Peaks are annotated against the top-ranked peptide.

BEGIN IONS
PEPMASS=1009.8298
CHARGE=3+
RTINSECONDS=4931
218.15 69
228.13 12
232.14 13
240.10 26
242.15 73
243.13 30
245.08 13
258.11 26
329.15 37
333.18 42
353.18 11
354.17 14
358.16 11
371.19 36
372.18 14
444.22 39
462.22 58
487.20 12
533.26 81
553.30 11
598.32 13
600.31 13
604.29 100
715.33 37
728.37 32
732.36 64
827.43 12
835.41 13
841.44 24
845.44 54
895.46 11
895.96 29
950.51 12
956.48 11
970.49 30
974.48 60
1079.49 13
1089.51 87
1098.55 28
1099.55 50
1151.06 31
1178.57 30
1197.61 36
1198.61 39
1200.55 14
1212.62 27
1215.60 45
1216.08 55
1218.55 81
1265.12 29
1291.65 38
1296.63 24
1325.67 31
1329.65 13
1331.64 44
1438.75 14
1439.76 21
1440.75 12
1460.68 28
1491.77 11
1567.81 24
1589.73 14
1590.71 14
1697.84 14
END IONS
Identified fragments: y2 (218.15), int QV (228.13), int EQ-H2O (240.10), b3 (242.15), int IE (243.13), int ED (245.08), int EQ (258.11), int AEQ (329.15), y3 (333.18), b4-H2O (353.18), int IEE-H2O (354.17), y7-NH3^2 (358.16), b4 (371.19), int IEE (372.18), y4-H2O (444.22), y4 (462.22), int ELED (487.20), y5 (533.26), b6 (598.32), y6 (604.29), y7-NH3 (715.33), y7 (732.36), y8-H2O (827.43), y8 (845.44), y9-H2O (956.48), y9 (974.48), y10 (1089.51), b10 (1098.55), y20^2 (1151.06), b11 (1197.61), b11 M+1 (1198.61), y11-H2O (1200.55), b21^2 (1212.62), y21^2 (1215.60), y11 (1218.55), y22^2 (1265.12), b12 (1325.67), y12 (1331.64), b13 (1438.75), y13 (1460.68), b14 (1567.81), y14 (1589.73)
Peptide call: GLAEQVESQRVQIEELEDELQAAEDAK [secure, 99%]
Molecular formula: C126H207N35O51 | Monoisotopic mass: 3026.4680 Da | Error: -0.1 ppm | Cleavages seen: 21 of 26 | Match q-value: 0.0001 | Protein: Myosin motor domain-containing protein (DPMN_026642, A0A9D4RDQ0) | Location: 1429-1455 | Order not fixed by the main ion series: G1-A3, S8-R10, A26-K27

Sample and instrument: Organism of origin: Dreissena polymorpha. Digestion of the proteins employed trypsin. Spectra from Q Exactive HF.